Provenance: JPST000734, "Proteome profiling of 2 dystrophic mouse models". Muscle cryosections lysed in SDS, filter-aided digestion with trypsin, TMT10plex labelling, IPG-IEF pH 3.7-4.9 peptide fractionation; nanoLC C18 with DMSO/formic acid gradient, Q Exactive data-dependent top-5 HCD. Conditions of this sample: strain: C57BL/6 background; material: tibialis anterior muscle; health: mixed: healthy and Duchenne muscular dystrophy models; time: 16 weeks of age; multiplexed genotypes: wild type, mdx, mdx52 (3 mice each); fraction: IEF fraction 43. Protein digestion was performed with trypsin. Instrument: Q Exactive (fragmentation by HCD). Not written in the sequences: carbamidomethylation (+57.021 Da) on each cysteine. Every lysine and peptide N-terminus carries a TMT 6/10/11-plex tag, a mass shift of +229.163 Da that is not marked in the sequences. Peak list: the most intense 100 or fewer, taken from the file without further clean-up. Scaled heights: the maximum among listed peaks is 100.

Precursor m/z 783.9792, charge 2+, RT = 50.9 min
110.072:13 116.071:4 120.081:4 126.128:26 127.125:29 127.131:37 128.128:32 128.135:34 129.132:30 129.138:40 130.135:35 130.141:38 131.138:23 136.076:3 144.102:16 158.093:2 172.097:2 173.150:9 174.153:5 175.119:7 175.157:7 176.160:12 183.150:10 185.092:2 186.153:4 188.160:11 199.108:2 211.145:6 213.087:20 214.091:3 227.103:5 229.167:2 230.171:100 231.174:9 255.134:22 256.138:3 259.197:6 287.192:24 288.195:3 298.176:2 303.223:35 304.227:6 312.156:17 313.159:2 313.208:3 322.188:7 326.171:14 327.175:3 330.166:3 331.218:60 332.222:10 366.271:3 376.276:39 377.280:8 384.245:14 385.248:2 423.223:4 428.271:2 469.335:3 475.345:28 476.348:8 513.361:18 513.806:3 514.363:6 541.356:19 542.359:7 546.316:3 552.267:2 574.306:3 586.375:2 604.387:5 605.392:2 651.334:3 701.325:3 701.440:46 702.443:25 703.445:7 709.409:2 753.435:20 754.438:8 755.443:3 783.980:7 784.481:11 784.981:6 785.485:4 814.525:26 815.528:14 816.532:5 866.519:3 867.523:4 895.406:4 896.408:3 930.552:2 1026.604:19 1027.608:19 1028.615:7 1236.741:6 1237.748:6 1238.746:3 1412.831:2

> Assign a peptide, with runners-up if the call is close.
TPIPDLPEVK
Confidence in the match: 0.99

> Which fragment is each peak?
126.128 reporter ion
127.125 reporter ion
127.131 reporter ion
128.128 reporter ion
128.135 reporter ion
129.132 reporter ion
129.138 reporter ion
130.135 reporter ion
130.141 reporter ion
131.138 reporter ion
183.150 internal PI-CO
185.092 internal PD-CO
199.108 internal PE-CO
211.145 internal PI
213.087 internal PD
214.091 internal PD isotope
227.103 internal PE
230.171 tag ion
231.174 tag ion isotope
303.223 a1
304.227 a1 isotope
326.171 internal IPD
327.175 internal IPD isotope
331.218 b1
332.222 b1 isotope
376.276 y1
377.280 y1 isotope
423.223 internal PIPD
428.271 b2
475.345 y2
476.348 y2 isotope
513.361 a3
513.806 y7++
514.363 a3 isotope
541.356 b3
542.359 b3 isotope
552.267 internal PDLPE
586.375 y3-H2O
604.387 y3
605.392 y3 isotope
651.334 internal PDLPEV
701.440 y4
702.443 y4 isotope
703.445 y4 2nd isotope
753.435 b5
754.438 b5 isotope
755.443 b5 2nd isotope
783.980 precursor++
784.481 precursor++ isotope
784.981 precursor++ 2nd isotope
785.485 precursor++ 3rd isotope
814.525 y5
815.528 y5 isotope
816.532 y5 2nd isotope
866.519 b6
867.523 b6 isotope
1026.604 y7
1027.608 y7 isotope
1028.615 y7 2nd isotope
1236.741 y9
1237.748 y9 isotope
1238.746 y9 2nd isotope

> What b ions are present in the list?
b1, b2, b3, b5 and b6.